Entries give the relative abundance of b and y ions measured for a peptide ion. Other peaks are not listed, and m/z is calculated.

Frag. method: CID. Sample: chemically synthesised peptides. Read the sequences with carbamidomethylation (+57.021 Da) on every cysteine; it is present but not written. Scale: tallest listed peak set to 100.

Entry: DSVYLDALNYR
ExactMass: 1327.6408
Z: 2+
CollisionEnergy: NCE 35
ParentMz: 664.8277
moz: [203.066,302.135,318.677,338.182,376.190,432.732,452.225,465.198,563.798,565.309,578.282,607.314,636.346,693.309,751.373,764.346,864.457,877.430,991.473,1027.521,1126.589,1154.536,1213.621]
rel: [1,17,1,24,1,1,67,22,18,34,29,1,28,9,100,18,69,30,13,62,2,4,1]
label: ["b2","b3","y5^2","y2","y6^2","y7^2","y3","b4","y9^2","y4","b5","y10^2","y5","b6","y6","b7","y7","b8","b9","y8","y9","b10","y10"]

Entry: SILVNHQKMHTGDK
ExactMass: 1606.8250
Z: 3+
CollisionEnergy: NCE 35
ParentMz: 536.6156
moz: [201.123,262.140,279.138,314.207,319.161,344.658,396.722,408.705,413.276,420.209,460.769,472.735,526.289,527.319,541.264,557.268,594.819,598.285,645.343,647.820,664.378,673.854,688.308,704.362,731.367,792.436,816.403,920.531,944.462,1051.572,1081.521,1195.564]
rel: [10,1,1,5,1,1,1,1,1,2,1,4,2,6,1,2,2,11,1,20,2,1,3,100,15,1,1,1,1,1,1,1]
label: ["b2","y2","y5^2","b3","y3","y6^2","b7^2","y7^2","b4","y4","b8^2","y8^2","b9^2","b5","y9^2","y5","b10^2","y10^2","b11^2","y11^2","b6","b12^2","y6","y12^2","b13^2","b7","y7","b8","y8","b9","y9","y10"]

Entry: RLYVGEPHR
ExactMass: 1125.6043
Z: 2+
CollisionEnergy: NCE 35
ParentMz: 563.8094
moz: [175.119,270.192,295.176,298.151,312.178,359.698,408.224,409.231,429.217,433.256,476.754,485.759,532.324,538.273,589.346,595.295,694.363,718.388,815.441,857.426,952.500,970.510]
rel: [16,3,2,1,1,1,2,72,3,14,7,5,24,6,5,6,7,100,4,10,50,19]
label: ["y1","b2","b5^2","y5^2","y2","b6^2","b7^2","y3","y7^2","b3","b8^2","y8^2","b4","y4","b5","y5","y6","b6","b7","y7","b8","y8"]

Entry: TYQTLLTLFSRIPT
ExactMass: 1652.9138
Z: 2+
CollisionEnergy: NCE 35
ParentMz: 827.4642
moz: [265.118,330.202,393.177,486.303,494.225,524.313,573.336,580.856,607.309,631.379,662.867,695.409,719.409,720.393,720.404,767.935,776.940,821.440,833.488,934.524,934.536,1047.620,1081.593,1160.704,1168.625,1261.751,1324.726,1389.810,1437.810,1552.873]
rel: [1,3,1,4,1,1,9,1,5,1,31,3,33,30,30,24,1,1,9,20,20,8,4,1,2,2,15,1,100,1]
label: ["b2","y3","b3","y4","b4","y9^2","y5","y10^2","b5","y11^2","b11^2","y12^2","b12^2","b6","y6","b13^2","y13^2","b7","y7","b8","y8","y9","b9","y10","b10","y11","b11","y12","b12","y13"]